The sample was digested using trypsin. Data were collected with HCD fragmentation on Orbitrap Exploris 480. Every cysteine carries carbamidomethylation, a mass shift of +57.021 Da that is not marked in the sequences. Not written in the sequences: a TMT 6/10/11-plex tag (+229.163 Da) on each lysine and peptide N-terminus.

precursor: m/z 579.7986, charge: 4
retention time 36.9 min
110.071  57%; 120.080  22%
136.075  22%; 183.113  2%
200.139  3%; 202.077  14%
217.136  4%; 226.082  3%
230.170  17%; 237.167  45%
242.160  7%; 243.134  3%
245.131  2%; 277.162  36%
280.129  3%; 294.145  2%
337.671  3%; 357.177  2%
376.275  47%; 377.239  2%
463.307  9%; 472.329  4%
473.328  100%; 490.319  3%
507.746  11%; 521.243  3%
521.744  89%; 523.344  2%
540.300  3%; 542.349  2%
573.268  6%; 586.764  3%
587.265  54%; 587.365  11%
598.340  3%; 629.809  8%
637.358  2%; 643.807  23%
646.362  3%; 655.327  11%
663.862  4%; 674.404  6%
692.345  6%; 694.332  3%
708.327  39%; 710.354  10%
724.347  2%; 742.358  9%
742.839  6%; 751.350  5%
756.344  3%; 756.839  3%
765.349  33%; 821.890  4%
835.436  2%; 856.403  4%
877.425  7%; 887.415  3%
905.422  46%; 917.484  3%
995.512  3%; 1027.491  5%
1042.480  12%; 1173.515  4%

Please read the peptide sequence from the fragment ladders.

With m/z 579.7986 and charge 4+, the precursor has a neutral mass of 2315.165 Da.

y series, C-terminal residue first, counted from water plus a proton (19.018):
y1 376.275: +357.257 = K(+229.16)
y2 473.328: +97.053 = P
y3 587.365: +114.037 = N
y4 674.404: +87.039 = S
Delta (MH+ - last y): 1641.77 = a stretch of undetermined residues

b ions in order from the N-terminus, measured from a proton (1.007):
b1 377.239: +376.232 = F with the terminal +229.16
b2 540.300: +163.061 = Y
b3 655.327: +115.027 = D
b4 742.358: +87.031 = S
b5 905.422: +163.064 = Y
b6 1042.480: +137.058 = H
b7 1173.515: +131.035 = M

Between the cleavages of b 1173.515 and y 674.404, by the precursor mass: 469.26 = a stretch of undetermined residues

Putting the steps together: FYDSYHM{469.26}SNPK. This is not a full sequence.

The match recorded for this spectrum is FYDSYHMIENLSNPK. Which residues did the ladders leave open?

The gap of 469.26 is IENL, calculated 469.254.
Whole peptide: calculated 2315.166 Da, measured 2315.165.

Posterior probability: 99%
Annotation: 376.275 [y1]; 473.328 [y2]; 237.167 [y2 2+]; 587.365 [y3]; 674.404 [y4]; 377.239 [b1]; 540.300 [b2]; 655.327 [b3]; 742.358 [b4]; 905.422 [b5]; 1042.480 [b6]; 521.744 [b6 2+]; 1173.515 [b7]; 587.265 [b7 2+]; 643.807 [b8 2+]; 708.327 [b9 2+]; 765.349 [b10 2+]; 821.890 [b11 2+]; 724.347 [b4-H2O]; 887.415 [b5-H2O]; 756.344 [b10-H2O 2+]; 756.839 [b10-NH3 2+]; 856.403 [b12-H2O 2+]; 877.425 [a5]; 217.136 [int(MI-CO)]; 243.134 [int(IE)]; 245.131 [int(MI)]; 357.177 [int(IEN)]; 110.071 [imm H]; 120.080 [imm F]; 136.075 [imm Y]; 230.170 [cleaved tag]